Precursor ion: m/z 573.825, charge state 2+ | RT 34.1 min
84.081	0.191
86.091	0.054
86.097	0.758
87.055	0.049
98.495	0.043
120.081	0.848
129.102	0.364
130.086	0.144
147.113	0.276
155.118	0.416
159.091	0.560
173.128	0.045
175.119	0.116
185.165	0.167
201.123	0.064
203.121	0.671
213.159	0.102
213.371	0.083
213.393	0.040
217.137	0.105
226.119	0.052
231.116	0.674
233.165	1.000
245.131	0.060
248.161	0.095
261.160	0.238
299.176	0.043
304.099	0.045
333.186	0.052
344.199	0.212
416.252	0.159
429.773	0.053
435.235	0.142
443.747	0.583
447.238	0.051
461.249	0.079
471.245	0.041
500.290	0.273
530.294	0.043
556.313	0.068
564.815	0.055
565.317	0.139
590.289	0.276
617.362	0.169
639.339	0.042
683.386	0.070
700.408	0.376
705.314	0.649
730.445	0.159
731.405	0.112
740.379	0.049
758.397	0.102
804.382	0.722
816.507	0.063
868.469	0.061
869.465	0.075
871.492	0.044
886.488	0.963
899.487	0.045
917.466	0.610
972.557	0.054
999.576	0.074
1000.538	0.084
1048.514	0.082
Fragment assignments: a2 at 233.165, y7 at 886.488, immonium F at 120.081, immonium L/I at 86.097, y7++ at 443.747, immonium W at 159.091, y6 at 700.408, y1-H2O at 129.102, y1 at 147.113, y8++ at 500.290, b2 at 261.160, immonium K-NH3 at 84.081, y4 at 416.252, y1-NH3 at 130.086, y7-NH3++ at 435.235, precursor-NH3++ at 565.317, b5 at 731.405, y2 at 248.161, b8 at 1000.538, y7-NH3 at 869.465, y8 at 999.576, y6-NH3 at 683.386, y7-H2O at 868.469, precursor-H2O++ at 564.815, b3 at 447.238, b7 at 899.487, a7 at 871.492, int(WQR) at 471.245
First choice: FLWQRPATK
Est. probability: 0.99
Chemical formula: C55H83N15O12
Calculated monoisotopic mass: 1145.6346 Da
Intensity explained: 55%
Bond coverage: 6 of 8
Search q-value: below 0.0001
Measured neutral mass: 1145.635 Da
Probably mixed in: VMIVDEQTGR [z=2] - y1 at 175.119, b2 at 231.116, y3 at 333.186, b3 at 344.199, y4 at 461.249, y5 at 590.289, y6 at 705.314, y7 at 804.382, y8 at 917.466, y9 at 1048.514

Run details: This one is from Maribacter sp. MAR_2009_72. Experimental condition: strain: MAR_2009_72 (DSM 29384); material: cells; medium: HaHa_100V with 0.3 g/L casamino acids; treatment: galactose; dose: 2 g/L; time: harvest at OD600 0.25. Proteins were digested with trypsin. Measured on Q Exactive HF (HCD).